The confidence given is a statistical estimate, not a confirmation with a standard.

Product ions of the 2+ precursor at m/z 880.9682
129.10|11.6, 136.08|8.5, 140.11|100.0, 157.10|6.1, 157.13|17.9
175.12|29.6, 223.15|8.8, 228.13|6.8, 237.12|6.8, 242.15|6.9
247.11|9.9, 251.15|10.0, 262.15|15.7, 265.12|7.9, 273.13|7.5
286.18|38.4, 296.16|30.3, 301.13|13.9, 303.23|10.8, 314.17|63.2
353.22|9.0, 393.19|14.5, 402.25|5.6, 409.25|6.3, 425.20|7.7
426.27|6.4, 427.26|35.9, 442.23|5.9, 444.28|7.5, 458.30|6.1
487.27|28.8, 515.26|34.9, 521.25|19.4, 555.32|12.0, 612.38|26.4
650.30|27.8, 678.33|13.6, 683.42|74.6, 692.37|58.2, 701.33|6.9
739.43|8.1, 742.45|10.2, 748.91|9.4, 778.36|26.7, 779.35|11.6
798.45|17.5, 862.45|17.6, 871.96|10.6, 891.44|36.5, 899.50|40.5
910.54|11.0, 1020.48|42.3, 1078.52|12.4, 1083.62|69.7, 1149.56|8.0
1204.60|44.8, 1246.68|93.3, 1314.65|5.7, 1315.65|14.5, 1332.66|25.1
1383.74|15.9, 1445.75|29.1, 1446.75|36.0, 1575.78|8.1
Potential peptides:
  YTLHYK[+56.0262]TDAPLNIR [0.90]
Monoisotopic mass: 1759.9257 Da | Precursor mass error: -2.2 ppm | Matched intensity: 48% | Bonds covered: 10 of 13 | Measured neutral mass: 1759.922 Da
Fragment annotation: 136.08 is imm. Y | 175.12 is y1 | 223.15 is int LH-28 | 228.13 is int LN | 237.12 is a2 | 247.11 is b2-18 | 251.15 is int LH | 265.12 is b2 | 273.13 is int HY-28 | 286.18 is int K[+56.0262]T | 301.13 is int HY | 402.25 is y3 | 487.27 is a4 | 515.26 is b4 | 612.38 is y5 | 678.33 is b5 | 683.42 is y6 | 692.37 is y11^2 | 748.91 is y12^2 | 798.45 is y7 | 862.45 is b6 | 871.96 is precursor-18^2 | 899.50 is y8 | 1078.52 is b8 | 1083.62 is y9 | 1149.56 is b9 | 1246.68 is y10 | 1383.74 is y11

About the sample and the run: The sample was obtained from Homo sapiens. Sample details: strain: U2OS; material: cells (histone gel bands from total extract). For digestion, trypsin was used. Tandem mass spectra were obtained on Q Exactive HF by means of HCD fragmentation.